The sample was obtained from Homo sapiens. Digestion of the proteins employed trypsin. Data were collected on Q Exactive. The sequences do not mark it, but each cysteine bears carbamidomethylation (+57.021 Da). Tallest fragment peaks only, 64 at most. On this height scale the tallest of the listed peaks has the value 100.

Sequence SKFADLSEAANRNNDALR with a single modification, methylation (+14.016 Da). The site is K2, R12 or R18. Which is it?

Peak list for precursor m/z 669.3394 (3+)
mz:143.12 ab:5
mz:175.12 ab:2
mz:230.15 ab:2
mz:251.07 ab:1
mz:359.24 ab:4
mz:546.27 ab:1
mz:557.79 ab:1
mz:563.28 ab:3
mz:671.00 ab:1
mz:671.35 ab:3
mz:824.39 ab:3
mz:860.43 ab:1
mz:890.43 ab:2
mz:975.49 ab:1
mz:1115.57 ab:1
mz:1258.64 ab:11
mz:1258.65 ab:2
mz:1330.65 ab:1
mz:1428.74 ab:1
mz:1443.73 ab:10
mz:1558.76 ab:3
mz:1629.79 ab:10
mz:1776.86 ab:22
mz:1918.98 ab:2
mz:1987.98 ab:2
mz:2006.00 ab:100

The modification sits at K2, so the peptide is SK[Methyl]FADLSEAANRNNDALR. Placement on K2 fits y13 at 1443.73, y14 at 1558.76 and y16 at 1776.86; placement on R12 does not. What is seen for y13 at 1443.73, y15 at 1629.79 and y16 at 1776.86 fits K2 and does not fit R18.

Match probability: 0.90
Fragment matches:
- y1 +R, 175.12
- y3 +AL, 359.24
- y10^2, 557.79
- y12 +SE, 1330.65
- y13 +L, 1443.73
- y14 +D, 1558.76
- y15 +A, 1629.79
- y16 +F, 1776.86
- y17 +K[Methyl], 1918.98
- b2 +SK[Methyl], 230.15
- b5 +FAD, 563.28
- b15^2, 824.39
- precursor, 2006.00